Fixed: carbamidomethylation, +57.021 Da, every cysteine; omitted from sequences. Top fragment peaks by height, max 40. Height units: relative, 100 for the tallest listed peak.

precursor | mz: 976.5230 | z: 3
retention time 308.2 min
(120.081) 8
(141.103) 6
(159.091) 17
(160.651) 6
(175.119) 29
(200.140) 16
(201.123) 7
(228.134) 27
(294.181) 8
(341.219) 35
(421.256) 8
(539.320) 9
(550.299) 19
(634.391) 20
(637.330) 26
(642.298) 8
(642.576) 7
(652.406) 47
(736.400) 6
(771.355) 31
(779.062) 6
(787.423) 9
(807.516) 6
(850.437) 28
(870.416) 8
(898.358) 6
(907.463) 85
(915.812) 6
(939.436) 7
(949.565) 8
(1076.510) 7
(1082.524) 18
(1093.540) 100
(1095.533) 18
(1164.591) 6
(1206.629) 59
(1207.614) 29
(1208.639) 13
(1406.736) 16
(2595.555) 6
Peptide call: QVLPTLPSLSQEEVSIIWGNVSEFVR (99%)
Modified residues: none | Monoisotopic mass: 2926.5440 Da | Bond coverage: 15 of 25 | Measured neutral mass: 2926.547 Da | Order taken from the database: Q1-V2, P4-T5, P7-L9, S10-V14, S15-I16, F24-V25
Peak assignments:
175.119,y1 +R
421.256,y3 +FV
550.299,y4 +E
637.330,y5 +S
736.400,y6 +V
850.437,y7 +N
907.463,y8 +G
1093.540,y9 +W
1206.629,y10 +I
1406.736,y12 +SI
228.134,b2 +QV
341.219,b3 +L
539.320,b5 +PT
652.406,b6 +L
949.565,b9 +PSL
1076.510,y9-NH3
634.391,b6-H2O
200.140,a2
201.123,SL internal
120.081,immonium F
159.091,immonium W

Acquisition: Sample organism: Homo sapiens. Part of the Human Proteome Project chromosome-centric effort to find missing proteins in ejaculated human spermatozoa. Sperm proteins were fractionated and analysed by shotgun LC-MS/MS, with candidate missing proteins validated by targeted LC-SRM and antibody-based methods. Sample conditions: material: ejaculated spermatozoa. Digest: trypsin. Ions fragmented via HCD.